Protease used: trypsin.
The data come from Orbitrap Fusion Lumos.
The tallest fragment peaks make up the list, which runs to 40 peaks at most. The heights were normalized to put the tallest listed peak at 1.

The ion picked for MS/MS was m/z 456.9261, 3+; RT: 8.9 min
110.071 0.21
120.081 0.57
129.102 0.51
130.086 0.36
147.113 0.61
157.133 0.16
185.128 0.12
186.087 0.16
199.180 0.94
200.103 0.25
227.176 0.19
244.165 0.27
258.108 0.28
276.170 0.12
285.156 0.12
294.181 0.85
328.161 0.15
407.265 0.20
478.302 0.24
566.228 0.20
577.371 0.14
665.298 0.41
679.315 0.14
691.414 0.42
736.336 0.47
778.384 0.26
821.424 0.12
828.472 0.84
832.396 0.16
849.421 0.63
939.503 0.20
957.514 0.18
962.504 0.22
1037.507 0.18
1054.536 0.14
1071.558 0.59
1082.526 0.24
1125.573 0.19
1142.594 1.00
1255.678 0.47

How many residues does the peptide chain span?
It has 12 residues.

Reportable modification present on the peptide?
None.

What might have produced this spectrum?
LLANNHLPTTFK (almost certain, 99%)

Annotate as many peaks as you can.
110.071 H immonium
120.081 F immonium
129.102 y1-H2O
130.086 y1-NH3
147.113 y1
157.133 internal-LA-CO
185.128 internal-LA
186.087 internal-AN
199.180 a2
227.176 b2
276.170 y2-H2O
294.181 y2
939.503 y8-H2O
957.514 y8
1054.536 y9-NH3
1071.558 y9
1125.573 y10-NH3
1142.594 y10
1255.678 y11

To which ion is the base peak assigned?
What appears at m/z 1142.594 is y10, namely the last 10 residues (ANNHLPTTFK), charge 1+.

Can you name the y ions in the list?
y1, y2, y8, y9, y10 and y11.

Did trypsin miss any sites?
There are none.